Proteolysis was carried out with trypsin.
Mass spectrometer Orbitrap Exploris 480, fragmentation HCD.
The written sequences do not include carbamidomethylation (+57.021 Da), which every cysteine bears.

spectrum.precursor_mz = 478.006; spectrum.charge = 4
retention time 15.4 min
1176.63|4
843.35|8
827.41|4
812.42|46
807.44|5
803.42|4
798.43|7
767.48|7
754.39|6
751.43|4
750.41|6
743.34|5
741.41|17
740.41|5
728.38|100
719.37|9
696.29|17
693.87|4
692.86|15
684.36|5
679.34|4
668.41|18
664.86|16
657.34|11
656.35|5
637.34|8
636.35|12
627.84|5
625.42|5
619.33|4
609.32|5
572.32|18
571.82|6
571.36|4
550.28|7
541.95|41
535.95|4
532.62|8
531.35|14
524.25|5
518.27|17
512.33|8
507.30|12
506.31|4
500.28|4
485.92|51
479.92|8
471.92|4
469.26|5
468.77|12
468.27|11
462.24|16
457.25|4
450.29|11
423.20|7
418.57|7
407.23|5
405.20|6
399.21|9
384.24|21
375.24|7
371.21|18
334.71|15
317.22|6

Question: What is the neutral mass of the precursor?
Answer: From (m/z − 1.00728) × 4 we get 1907.995 Da.

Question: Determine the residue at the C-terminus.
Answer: Alanine, symbol A.

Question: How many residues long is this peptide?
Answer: Its length is 19 residues.

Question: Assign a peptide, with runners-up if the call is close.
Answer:
- RGQGPETTIVHHAAPAPVA (very likely)

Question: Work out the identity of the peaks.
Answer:
| m/z | ion |
|---|---|
| 399.21 | b(4) |
| 405.20 | b(8)-H2O^2 |
| 462.24 | b(13)^3 |
| 471.92 | y(14)^3 |
| 485.92 | b(14)^3 |
| 518.27 | b(15)^3 |
| 541.95 | b(16)^3 |
| 657.34 | b(12)^2 |
| 692.86 | b(13)^2 |
| 719.37 | b(14)-H2O^2 |
| 728.38 | b(14)^2 |
| 803.42 | b(16)-H2O^2 |
| 812.42 | b(16)^2 |

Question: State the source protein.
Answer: Biotin carboxyl carrier protein of acetyl-CoA carboxylase (BHS09_28860, A0AAE6KUQ6), residues 64 to 82; number of other genes with the same peptide: 1.

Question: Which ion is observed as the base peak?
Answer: The ion at m/z 728.38 is b(14)^2, corresponding to the first 14 residues (RGQGPETTIVHHAA), charge 2+.